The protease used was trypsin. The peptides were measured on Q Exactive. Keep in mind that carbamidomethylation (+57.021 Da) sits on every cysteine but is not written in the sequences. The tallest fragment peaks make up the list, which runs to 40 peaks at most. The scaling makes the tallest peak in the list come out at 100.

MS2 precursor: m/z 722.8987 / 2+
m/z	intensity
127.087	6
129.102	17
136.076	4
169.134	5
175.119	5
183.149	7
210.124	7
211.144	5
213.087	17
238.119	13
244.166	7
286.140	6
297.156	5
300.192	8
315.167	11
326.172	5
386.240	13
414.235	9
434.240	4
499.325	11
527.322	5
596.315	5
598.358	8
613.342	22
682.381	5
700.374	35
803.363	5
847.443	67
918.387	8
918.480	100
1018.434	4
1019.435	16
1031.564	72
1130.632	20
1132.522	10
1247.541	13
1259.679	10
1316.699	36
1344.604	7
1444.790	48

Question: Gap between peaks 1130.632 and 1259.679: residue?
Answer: With a residue mass of 129.043, glutamate (E) matches the gap of 129.047.

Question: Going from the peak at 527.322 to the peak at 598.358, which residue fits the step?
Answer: The gap comes to 71.036. The residue that fits is alanine (A), residue mass 71.037.

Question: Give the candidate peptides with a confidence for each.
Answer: KGEVLAFSPVQNR
Estimated confidence: almost certain, 99%

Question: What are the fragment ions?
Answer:
175.119 → y1
613.342 → y5
700.374 → y6
847.443 → y7
918.480 → y8
1031.564 → y9
1130.632 → y10
1259.679 → y11
1316.699 → y12
315.167 → b3
414.235 → b4
527.322 → b5
598.358 → b6
596.315 → y5-NH3
297.156 → b3-H2O
386.240 → a4
499.325 → a5
1444.790 → precursor
286.140 → int. GEV

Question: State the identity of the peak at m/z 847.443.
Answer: Ion: y7. m/z: 847.443. Corresponds to the last 7 residues (FSPVQNR), charge 1+.

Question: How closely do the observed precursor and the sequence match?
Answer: The m/z should be 722.8990 in theory, so the error is -0.4 ppm.

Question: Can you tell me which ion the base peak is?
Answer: m/z 918.480: y8, the last 8 residues (AFSPVQNR), charge 1+.

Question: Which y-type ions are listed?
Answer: y1, y5, y6, y7, y8, y9, y10, y11 and y12.